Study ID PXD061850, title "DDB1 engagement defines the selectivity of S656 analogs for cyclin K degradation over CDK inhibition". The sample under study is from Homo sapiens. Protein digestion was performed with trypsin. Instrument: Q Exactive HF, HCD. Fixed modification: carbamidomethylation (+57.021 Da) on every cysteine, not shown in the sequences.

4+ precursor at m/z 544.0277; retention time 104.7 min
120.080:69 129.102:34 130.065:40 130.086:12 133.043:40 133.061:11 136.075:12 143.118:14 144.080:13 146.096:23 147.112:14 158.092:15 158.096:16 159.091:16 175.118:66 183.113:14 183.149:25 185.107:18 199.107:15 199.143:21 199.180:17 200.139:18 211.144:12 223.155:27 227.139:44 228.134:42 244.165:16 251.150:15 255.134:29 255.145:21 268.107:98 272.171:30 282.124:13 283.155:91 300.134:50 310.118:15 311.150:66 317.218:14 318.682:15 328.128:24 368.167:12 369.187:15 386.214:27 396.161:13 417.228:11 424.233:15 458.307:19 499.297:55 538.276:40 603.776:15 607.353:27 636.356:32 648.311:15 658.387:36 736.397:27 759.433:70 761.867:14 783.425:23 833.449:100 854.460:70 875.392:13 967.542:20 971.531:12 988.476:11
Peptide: [Delta:H(2)C(2)]-FHINLCSGNHIAFHLNPR (90%)
PTMs: an acetaldehyde adduct on the N-terminus
Calculated monoisotopic mass: 2172.0799 Da
Intensity explained: 42%
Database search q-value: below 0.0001
Taxon: Homo sapiens
Observed mass: 2172.082 Da
Annotated peaks: y1 +R 175.118; y2 +P 272.171; y3 +N 386.214; y4 +L 499.297; y5 +H 636.356; y5^2+ 318.682; y6 +F 783.425; y7 +A 854.460; y8 +I 967.542; y13^2+ 761.867; b2 +[Delta:H(2)C(2)]-FH 311.150; b3 +I 424.233; b4 +N 538.276; b10^2+ 603.776; y1-NH3 158.092; y2-NH3 255.145; y3-NH3 369.187; a1 146.096; a2 283.155; int. SGNH 396.161; F immonium 120.080; C(cam) immonium 133.043